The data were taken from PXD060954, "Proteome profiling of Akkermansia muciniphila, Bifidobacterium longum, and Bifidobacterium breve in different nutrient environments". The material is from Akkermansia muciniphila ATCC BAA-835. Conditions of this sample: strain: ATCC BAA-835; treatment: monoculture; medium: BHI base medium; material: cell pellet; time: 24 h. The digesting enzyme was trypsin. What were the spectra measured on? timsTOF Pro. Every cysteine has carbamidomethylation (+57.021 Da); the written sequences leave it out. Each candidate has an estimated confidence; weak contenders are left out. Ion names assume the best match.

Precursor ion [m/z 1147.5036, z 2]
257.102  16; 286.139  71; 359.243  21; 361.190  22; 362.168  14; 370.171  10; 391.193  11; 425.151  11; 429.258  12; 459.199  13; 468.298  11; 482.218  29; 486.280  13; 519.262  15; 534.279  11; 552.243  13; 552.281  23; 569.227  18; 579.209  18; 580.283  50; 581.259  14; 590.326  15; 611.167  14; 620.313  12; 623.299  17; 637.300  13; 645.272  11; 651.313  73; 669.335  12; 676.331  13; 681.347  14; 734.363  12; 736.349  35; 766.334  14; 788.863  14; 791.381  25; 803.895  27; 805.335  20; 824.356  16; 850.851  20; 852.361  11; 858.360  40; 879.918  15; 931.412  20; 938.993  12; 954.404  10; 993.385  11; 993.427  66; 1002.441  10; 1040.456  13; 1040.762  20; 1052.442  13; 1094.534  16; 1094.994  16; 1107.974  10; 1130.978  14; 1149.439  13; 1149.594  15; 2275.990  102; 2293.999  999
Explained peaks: y3 +ALR 359.243 | y4 +C 519.262 | y5 +T 620.313 | y6 +N 734.363 | y7 +G 791.381 | y9 +SD 993.427 | y17^2 931.412 | y19^2 +AF 1040.456 | b3 +VDA 286.139 | b5 +FF 580.283 | b6 +A 651.313 | b7 +N[Deamidated] 766.334 | a5 552.281 | precursor 2293.999
Proposed sequence: VDAFFAN[Deamidated]GTYDVSDGNTCALR
Probability correct: 0.98
Elemental formula: C98H144N26O36S | Precursor error: -1.3 ppm | Share of listed intensity explained: 64% | Bond coverage: 12 of 20 | Protein: CBM6 domain-containing protein (Amuc_1437, B2UKY6) | Protein positions: 624-644 | Protein's organism: Akkermansia muciniphila | Precursor neutral mass: 2292.993 Da | Order not shown by the fragments: V1-D2, G8-V12, S13-D14, A19-R21